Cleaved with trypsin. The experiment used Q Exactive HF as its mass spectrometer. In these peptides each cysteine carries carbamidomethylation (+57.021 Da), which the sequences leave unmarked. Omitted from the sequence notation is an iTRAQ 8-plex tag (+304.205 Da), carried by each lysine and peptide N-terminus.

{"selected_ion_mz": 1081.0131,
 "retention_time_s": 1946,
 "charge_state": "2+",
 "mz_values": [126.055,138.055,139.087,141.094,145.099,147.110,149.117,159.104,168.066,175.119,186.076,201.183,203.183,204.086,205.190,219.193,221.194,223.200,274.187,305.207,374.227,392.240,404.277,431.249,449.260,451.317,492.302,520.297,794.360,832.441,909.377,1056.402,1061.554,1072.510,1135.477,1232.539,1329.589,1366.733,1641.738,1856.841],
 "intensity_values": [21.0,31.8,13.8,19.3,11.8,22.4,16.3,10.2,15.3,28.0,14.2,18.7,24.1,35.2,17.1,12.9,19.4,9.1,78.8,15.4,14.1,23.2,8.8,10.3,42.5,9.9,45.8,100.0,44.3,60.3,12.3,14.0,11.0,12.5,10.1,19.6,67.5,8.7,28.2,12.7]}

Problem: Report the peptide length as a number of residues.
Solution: 17 residues in total.

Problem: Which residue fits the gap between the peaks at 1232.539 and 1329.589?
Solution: Difference 97.050, in line with proline (P) (residue mass 97.053).

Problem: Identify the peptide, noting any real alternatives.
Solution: SGAPTNPPPESWCSDVR
Chance of being right: 99%
Close rivals: none close

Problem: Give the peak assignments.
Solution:
175.119,y1
274.187,y2
909.377,y7
1135.477,y9
1232.539,y10
1329.589,y11
1641.738,y14
392.240,b1
449.260,b2
520.297,b3
832.441,b6
431.249,b2-H2O
492.302,a3
1072.510,parent-NH3^2